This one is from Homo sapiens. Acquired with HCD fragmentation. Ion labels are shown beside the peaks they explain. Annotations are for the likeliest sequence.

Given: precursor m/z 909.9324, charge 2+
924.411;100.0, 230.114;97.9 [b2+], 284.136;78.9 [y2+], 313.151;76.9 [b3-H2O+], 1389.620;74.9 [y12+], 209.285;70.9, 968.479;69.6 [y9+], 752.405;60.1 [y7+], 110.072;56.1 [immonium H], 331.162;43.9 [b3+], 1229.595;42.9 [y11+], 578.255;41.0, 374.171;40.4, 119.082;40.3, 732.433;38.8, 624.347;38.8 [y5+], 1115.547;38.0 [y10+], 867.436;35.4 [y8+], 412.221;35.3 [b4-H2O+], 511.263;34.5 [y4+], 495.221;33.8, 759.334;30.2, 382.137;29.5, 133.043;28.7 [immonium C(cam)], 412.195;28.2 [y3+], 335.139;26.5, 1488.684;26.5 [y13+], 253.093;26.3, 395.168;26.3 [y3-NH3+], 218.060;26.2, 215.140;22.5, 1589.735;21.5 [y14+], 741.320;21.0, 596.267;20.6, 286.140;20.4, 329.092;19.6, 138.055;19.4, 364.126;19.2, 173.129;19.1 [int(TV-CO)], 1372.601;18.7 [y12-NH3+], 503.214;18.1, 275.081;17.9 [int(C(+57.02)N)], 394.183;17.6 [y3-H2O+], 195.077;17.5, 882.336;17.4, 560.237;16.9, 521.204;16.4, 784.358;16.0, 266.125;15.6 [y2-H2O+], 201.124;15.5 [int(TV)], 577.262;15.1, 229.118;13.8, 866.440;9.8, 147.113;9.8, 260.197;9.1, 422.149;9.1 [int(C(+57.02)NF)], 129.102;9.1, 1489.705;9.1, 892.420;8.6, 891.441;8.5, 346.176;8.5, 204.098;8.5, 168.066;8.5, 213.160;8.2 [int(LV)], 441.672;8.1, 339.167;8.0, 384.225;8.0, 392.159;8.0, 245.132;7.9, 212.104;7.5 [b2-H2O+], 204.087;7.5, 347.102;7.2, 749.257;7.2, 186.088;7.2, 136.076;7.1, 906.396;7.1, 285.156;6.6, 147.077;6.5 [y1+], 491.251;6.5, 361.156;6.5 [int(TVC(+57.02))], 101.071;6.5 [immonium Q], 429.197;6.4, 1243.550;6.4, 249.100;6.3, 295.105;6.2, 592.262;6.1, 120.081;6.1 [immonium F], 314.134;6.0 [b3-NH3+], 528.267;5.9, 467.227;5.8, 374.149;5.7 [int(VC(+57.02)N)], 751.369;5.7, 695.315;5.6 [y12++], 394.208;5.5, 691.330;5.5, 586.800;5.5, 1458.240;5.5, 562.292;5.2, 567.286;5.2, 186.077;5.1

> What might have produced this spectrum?
1. TQTVC(+57.02)NFTDGALVQHQ	firm

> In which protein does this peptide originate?
Fatty acid-binding protein 5 (FABP5, Q01469), residues 83 to 98 (other genes whose proteins hold it: 1).

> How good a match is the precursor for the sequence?
We calculate m/z 909.9256, so the error is +7.5 ppm.

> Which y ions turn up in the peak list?
y1, y2, y3, y4, y5, y7, y8, y9, y10, y11, y12, y13 and y14.